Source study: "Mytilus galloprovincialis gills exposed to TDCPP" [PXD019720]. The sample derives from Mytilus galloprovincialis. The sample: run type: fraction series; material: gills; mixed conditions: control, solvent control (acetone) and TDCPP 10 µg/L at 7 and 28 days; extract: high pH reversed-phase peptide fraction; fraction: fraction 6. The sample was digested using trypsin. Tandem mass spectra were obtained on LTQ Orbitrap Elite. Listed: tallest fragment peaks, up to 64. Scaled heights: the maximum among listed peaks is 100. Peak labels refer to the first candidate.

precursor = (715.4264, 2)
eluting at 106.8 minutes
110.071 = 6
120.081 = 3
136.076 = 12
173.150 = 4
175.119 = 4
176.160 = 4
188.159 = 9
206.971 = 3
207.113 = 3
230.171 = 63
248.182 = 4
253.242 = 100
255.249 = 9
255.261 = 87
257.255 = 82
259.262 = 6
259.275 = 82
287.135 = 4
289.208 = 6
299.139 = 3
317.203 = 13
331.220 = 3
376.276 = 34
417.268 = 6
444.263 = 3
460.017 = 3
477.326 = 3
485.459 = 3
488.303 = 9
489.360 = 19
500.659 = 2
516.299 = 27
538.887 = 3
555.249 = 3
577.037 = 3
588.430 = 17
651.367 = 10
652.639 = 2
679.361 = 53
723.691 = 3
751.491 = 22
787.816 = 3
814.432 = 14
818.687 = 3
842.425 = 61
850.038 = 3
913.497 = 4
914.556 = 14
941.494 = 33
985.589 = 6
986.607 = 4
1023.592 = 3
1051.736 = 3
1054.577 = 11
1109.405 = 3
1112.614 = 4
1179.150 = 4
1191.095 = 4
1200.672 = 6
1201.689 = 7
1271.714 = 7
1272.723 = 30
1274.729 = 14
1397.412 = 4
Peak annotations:
ion	m/z
y1	376.276
y2	489.360
y3	588.430
y4	751.491
y5	914.556
y6	985.589
b1	317.203
b3	516.299
b4	679.361
b5	842.425
b6	941.494
b7	1054.577
a1	289.208
a2	417.268
a3	488.303
a4	651.367
a5	814.432
a6	913.497
immonium Y	136.076
cleaved tag	230.171
Possible peptides: {"[TMT6plex]-SQAYYVIK[TMT6plex]": "99%"}
Calculated monoisotopic mass: 1428.8382 Da | Precursor error: +0.0 ppm | Share of listed intensity explained: 45% | Residues whose order the peaks leave open: none